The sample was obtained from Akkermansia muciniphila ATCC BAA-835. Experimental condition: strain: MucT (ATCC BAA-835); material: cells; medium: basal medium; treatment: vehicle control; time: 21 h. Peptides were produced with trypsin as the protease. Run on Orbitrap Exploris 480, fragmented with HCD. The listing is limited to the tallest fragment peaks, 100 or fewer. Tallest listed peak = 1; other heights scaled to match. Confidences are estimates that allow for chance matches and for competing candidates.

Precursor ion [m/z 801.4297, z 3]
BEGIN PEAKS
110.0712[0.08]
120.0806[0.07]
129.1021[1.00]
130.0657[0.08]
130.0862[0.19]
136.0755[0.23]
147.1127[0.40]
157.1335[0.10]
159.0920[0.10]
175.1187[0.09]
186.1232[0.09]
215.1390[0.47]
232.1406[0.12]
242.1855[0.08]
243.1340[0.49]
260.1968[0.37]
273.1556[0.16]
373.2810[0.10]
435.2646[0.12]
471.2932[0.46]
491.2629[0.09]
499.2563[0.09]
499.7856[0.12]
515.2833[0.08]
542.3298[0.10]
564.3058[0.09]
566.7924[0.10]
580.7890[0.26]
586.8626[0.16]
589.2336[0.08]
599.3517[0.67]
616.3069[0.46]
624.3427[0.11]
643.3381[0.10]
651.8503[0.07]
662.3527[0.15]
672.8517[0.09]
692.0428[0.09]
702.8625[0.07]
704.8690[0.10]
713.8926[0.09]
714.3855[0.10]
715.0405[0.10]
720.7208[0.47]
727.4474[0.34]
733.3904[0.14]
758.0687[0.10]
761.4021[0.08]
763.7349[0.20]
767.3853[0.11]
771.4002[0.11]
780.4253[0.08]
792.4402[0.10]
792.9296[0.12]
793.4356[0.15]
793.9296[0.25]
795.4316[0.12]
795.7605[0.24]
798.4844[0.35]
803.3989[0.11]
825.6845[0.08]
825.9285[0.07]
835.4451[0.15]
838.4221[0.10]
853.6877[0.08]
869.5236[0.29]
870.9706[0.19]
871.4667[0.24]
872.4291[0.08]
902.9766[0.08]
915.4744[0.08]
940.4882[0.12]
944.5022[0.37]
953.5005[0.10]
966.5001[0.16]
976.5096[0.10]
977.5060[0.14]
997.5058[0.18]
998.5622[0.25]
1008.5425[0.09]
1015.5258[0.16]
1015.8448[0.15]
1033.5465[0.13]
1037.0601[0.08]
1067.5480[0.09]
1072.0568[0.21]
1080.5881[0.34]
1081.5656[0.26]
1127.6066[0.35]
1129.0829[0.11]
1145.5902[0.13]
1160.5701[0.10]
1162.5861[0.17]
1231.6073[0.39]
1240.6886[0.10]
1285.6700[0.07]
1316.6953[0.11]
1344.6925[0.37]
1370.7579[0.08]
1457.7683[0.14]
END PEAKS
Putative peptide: IESGKFAKDWLEEAAKGAPNLK (confidence 99%)
Modified residues: none
Chemical formula: C109H172N28O33
Monoisotopic mass: 2401.2642 Da
From protein: Ketol-acid reductoisomerase (NADP(+)) (ilvC, B2URB8)
Location: 280-301
Order taken from the database: P19-N20
Peak labels: 120.08 -> immonium F; 129.10 -> y1-H2O+; 130.09 -> y1-NH3+; 147.11 -> y1+; 159.09 -> immonium W; 186.12 -> int(GK); 215.14 -> a2+; 242.19 -> y2-H2O+; 243.13 -> b2+; 260.20 -> y2+; 273.16 -> int(SGK); 435.26 -> y9++; 471.29 -> y4+; 499.79 -> y10++; 515.28 -> b5+; 542.33 -> y5+; 564.31 -> y11++; 599.35 -> y6+; 662.35 -> b6+; 702.86 -> b12++; 713.89 -> y13++; 720.72 -> y20+++; 727.45 -> y7+; 733.39 -> b7+; 763.73 -> y21+++; 767.39 -> b13++; 771.40 -> y14++; 795.43 -> parent-H2O+++; 795.76 -> parent-NH3+++; 798.48 -> y8+; 835.45 -> y15++; 838.42 -> b15++; 869.52 -> y9+; 870.97 -> y16++; 871.47 -> y16++ iso1; 944.50 -> y17++; 966.50 -> b18++; 976.51 -> b9+; 998.56 -> y10+; 1008.54 -> y18++; 1037.06 -> y19++; 1072.06 -> b20++; 1080.59 -> y20++; 1127.61 -> y11+; 1162.59 -> b10+; 1240.69 -> y12+